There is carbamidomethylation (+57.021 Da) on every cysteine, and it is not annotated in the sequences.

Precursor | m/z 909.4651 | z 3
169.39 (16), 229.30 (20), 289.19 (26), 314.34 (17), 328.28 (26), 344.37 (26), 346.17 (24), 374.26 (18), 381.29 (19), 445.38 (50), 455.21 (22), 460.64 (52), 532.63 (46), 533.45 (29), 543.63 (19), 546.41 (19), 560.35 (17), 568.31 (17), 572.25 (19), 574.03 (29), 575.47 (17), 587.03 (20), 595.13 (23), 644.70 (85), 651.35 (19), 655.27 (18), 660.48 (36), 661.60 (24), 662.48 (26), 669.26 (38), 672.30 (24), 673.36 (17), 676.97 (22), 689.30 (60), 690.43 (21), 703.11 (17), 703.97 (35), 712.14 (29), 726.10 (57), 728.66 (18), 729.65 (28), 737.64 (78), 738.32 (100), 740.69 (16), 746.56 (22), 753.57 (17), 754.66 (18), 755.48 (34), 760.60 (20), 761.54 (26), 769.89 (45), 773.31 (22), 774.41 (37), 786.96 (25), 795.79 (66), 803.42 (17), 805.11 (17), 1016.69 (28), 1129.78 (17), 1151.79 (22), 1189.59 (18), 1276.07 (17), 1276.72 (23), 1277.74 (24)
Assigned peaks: 460.64 (y8++ or y4) | 575.47 (y5) | 587.03 (b11++) | 644.70 (b12++) | 726.10 (b13++) | 760.60 (b14-H2O++) | 795.79 (b15-H2O++) | 805.11 (b15++) | 1189.59 (y11) | 1276.72 (y12)
ID: VPGLLHHLASM(ox)DYSAVVSEEDLVTK (90%)
Theoretical neutral mass: 2725.3633 Da
Share of listed intensity explained: 20%
Bond coverage: 6 of 24
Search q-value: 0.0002
Measured neutral mass: 2725.373 Da

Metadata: The analysed material came from Mus musculus. Proteins were proteolysed with trypsin. MS/MS on Orbitrap Fusion Lumos, fragmentation by HCD. Fragment m/z values are accurate only to about 0.5.